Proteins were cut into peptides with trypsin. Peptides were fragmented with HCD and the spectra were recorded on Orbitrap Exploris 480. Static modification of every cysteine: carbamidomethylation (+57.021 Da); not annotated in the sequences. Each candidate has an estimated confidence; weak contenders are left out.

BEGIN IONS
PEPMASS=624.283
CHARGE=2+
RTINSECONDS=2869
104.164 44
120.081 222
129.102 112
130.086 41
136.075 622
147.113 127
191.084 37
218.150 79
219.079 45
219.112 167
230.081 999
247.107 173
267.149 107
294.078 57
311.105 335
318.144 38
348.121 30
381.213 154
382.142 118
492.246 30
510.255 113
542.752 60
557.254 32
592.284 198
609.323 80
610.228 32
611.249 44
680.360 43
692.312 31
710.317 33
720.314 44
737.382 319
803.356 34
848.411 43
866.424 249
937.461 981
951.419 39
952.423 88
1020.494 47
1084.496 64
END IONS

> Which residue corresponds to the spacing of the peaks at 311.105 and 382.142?
The observed gap, 71.037, agrees with the residue mass of alanine (A), 71.037.

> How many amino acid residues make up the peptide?
It contains 11 residues.

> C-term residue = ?
K, that is, lysine.

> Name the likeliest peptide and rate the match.
YM(ox)AEGAVEYAK
Probability correct: 99%
Other possibilities: none

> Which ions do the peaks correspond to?
147.113 y1
218.150 y2
381.213 y3
510.255 y4
609.323 y5
680.360 y6
737.382 y7
866.424 y8
937.461 y9
1084.496 y10
542.752 y10²⁺
311.105 b2
382.142 b3
129.102 y1-H2O
130.086 y1-NH3
492.246 y4-H2O
848.411 y8-H2O
1020.494 y10-CH4SO
247.107 b2-CH4SO
318.144 b3-CH4SO
803.356 b8-CH4SO
592.284 precursor-CH4SO²⁺
191.084 M(ox)A-CO internal
219.079 M(ox)A internal
348.121 M(ox)AE internal
136.075 Imm-Y

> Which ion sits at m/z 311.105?
Peak at m/z 311.105, assigned b2: the first 2 residues (YM), charge 1+.

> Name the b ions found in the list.
b2 and b3.